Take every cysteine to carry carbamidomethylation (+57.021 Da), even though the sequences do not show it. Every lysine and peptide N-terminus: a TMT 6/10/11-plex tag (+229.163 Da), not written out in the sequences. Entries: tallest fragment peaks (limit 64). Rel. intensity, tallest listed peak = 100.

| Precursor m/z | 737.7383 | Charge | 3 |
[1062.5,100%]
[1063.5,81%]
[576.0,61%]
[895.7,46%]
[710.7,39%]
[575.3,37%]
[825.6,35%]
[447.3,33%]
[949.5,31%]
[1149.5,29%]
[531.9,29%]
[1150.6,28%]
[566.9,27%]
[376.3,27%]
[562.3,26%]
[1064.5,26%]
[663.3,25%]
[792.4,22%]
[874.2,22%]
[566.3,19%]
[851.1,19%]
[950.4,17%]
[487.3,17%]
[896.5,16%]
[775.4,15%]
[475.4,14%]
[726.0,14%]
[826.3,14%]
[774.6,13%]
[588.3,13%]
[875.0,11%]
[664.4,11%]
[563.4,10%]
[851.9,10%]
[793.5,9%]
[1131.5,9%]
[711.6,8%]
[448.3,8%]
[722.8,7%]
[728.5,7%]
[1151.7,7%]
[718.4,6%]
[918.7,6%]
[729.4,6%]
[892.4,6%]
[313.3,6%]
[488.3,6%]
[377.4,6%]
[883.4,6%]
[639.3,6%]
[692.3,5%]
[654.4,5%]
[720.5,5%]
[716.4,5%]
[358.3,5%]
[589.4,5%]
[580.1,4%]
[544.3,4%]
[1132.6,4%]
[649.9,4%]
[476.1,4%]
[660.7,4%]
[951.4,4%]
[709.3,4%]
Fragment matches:
* 376.3 = y1 +K
* 447.3 = y2 +A
* 562.3 = y3 +S[+27.9949]
* 663.3 = y4 +T
* 792.4 = y5 +E
* 1149.5 = y8 +PFL
* 575.3 = y8^2+
* 692.3 = b4
* 892.4 = b6 +SL
* 949.5 = b7 +G
* 475.4 = b7^2+
* 1062.5 = b8 +I
* 531.9 = b8^2+
* 710.7 = b11^2+ +PFL
* 825.6 = b13^2+ +ET
* 358.3 = y1-18
* 544.3 = y3-18
* 566.3 = y8-18^2+
* 874.2 = b14-18^2+
* 775.4 = y5-17 or b12^2+
* 377.4 = y1 isotope
* 448.3 = y2 isotope
* 563.4 = y3 isotope
* 793.5 = y5 isotope
* 950.4 = b7 isotope
* 1063.5 = b8 isotope
Peptide: EFADSLGIPFLETS[+27.9949]AK - 0.90
Modifications: formylation on S14
Error: +2.5 ppm
Bond coverage: 9 of 15
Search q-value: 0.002
Precursor neutral mass: 2210.193 Da
Residues whose order the peaks leave open: E1-D4, S5-L6, P9-L11

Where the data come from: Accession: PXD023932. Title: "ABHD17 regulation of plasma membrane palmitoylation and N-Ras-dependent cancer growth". Source organism: Homo sapiens. Sample details: strain: OCI-AML3; material: cells. The enzyme used for digestion was trypsin. The peptide ions were fragmented by CID. The fragment scans are low resolution (about ±0.5 m/z).